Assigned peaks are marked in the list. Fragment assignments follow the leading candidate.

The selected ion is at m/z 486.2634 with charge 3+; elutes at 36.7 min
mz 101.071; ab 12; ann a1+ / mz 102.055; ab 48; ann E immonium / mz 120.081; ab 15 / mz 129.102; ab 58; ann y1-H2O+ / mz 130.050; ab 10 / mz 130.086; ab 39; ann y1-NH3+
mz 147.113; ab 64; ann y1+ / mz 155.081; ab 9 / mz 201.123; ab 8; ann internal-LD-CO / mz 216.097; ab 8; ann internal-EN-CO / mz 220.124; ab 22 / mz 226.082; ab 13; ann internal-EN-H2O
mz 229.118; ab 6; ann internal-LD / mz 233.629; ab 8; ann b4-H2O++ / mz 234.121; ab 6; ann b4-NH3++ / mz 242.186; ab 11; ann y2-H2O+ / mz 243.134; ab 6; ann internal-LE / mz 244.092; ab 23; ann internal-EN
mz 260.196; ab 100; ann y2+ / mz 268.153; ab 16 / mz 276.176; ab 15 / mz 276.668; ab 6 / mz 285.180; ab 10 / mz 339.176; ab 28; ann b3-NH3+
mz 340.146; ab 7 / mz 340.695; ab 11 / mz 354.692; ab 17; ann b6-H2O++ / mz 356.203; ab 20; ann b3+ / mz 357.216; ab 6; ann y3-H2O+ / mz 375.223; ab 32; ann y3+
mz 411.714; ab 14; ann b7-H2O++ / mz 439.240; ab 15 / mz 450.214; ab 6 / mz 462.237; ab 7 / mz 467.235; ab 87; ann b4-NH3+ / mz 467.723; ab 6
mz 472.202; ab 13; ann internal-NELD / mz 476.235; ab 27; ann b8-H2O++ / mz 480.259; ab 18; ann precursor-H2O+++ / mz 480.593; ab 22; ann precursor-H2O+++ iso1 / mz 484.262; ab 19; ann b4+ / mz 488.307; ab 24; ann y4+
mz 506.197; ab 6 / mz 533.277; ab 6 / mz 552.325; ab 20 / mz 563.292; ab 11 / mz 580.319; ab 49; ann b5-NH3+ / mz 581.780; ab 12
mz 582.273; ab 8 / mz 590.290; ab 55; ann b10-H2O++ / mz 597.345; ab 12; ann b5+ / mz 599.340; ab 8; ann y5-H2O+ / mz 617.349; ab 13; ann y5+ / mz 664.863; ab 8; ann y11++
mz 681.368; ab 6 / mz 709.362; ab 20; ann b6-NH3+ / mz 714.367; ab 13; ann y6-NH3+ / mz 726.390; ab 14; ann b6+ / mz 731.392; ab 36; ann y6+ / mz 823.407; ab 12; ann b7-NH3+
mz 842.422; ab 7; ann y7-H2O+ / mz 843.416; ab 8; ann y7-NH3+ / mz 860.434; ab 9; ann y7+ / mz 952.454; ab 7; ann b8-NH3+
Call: QARQLENELDLK (firm, 99%)
Modifications: none | Molecular formula: C61H105N19O22 | Precursor error: +0.1 ppm | Matched intensity: 82% | Bonds covered: 10 of 11 | From protein: Golgi SNAP receptor complex member 1 (GOSR1, O95249) | Position in protein: 15-26 | Species: Homo sapiens | Neutral mass: 1455.768 Da | Stretches of unproven order: A2-R3

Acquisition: This one is from Homo sapiens. Sample conditions: method: Q Exactive, LC-MS/MS. The protease here was trypsin. The spectra were recorded with HCD fragmentation.